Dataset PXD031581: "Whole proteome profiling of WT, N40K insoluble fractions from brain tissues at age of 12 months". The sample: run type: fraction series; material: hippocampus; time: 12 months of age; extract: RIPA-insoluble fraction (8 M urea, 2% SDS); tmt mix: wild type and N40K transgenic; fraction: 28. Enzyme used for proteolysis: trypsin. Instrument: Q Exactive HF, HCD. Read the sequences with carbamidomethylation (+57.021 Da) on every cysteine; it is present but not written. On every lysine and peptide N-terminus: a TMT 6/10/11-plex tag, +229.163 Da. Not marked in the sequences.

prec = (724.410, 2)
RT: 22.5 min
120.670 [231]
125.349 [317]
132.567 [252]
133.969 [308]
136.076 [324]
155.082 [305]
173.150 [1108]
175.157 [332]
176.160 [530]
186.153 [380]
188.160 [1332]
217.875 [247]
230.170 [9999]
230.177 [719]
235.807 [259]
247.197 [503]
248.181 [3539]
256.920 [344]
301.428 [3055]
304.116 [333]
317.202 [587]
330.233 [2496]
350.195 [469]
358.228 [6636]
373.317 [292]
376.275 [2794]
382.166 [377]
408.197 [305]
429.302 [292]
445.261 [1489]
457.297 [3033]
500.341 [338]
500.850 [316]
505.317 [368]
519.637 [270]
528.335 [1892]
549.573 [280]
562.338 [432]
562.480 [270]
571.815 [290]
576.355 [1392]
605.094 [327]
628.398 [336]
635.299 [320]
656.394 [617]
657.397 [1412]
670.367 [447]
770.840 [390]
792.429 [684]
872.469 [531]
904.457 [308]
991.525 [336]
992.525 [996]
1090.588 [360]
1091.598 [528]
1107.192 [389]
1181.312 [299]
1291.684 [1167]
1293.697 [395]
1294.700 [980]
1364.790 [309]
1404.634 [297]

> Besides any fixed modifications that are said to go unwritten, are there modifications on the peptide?
None to report.

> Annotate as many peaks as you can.
y1 +K (376.275) | y2 +E (505.317) | y3 +A (576.355) | y5 +SE (792.429) | y7 +AQ (991.525) | y8 +V (1090.588) | b1 +Q (358.228) | b2 +V (457.297) | b3 +A (528.335) | b4 +Q (656.394) | b6 +SE (872.469) | a1 (330.233) | a2 (429.302) | a3 (500.341) | a4 (628.398) | cleaved tag (230.170)

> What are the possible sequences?
QVAQSEAEK (99%)